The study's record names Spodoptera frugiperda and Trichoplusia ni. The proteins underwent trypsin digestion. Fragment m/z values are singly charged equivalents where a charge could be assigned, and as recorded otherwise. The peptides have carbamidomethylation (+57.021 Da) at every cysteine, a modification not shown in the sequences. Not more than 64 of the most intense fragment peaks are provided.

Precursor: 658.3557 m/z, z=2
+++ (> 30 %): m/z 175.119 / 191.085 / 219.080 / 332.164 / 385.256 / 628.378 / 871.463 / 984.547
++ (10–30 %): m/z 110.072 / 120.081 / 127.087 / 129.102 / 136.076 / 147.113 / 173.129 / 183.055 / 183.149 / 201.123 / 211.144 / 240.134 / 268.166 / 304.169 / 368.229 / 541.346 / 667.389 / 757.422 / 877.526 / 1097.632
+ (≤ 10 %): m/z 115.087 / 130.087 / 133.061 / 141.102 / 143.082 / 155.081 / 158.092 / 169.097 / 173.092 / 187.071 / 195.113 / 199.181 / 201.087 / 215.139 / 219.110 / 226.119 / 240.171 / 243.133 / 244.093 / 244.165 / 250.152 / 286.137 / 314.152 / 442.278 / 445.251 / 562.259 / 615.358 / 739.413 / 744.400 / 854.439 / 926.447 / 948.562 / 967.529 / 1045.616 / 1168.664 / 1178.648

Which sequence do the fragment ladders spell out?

For the precursor at m/z 658.3557 in charge state 2+, the neutral mass is 1314.697 Da.

Reading from the C-terminal end, the y series starts at water plus a proton (19.018):
y1 175.119: +156.101 = R
y3 385.256: +210.137 = a mass that would fit L/I + P
y? 541.346: +156.090 = a mass that would fit R, or G + V
y? 628.378: +87.032 = S
y? 757.422: +129.044 = E
y? 871.463: +114.041 = N
y? 984.547: +113.084 = L/I
y? 1097.632: +113.085 = L/I
y? 1168.664: +71.032 = A
What remains between the final y ion and the whole peptide (MH+)? 147.04 = M(+15.99)

Take a proton (1.007) as the start and read the b series from the N-terminus:
b2 219.080: +218.073 = a mass that would fit A + M(+15.99), or M + S
b3 332.164: +113.084 = L/I
b4 445.251: +113.087 = L/I

Sequence with mass gaps: M(+15.99)ALLNES(156.090 Da)(210.137 Da)R. L stands for leucine or isoleucine, which have the same mass.

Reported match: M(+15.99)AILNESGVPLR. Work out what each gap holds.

GV weighs 156.090, for the gap of 156.090.
PL weighs 210.137, for the gap of 210.137.
The peptide's calculated mass is 1314.697 Da.

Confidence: 99%
Annotation:
y9	984.547
b3	332.164
y8	871.463
b2	219.080
a2	191.085
y3	385.256
y6	628.378
y1	175.119
y10	1097.632
b3-CH4SO	268.166
y3-NH3	368.229
y7	757.422
y5	541.346
a3	304.169
PL internal	211.144
PL-CO internal	183.149
b2-CH4SO	155.081
y8-NH3	854.439
y9-NH3	967.529
b3-H2O	314.152
y1-NH3	158.092
y11	1168.664
b4	445.251
NE internal	244.093
y7-H2O	739.413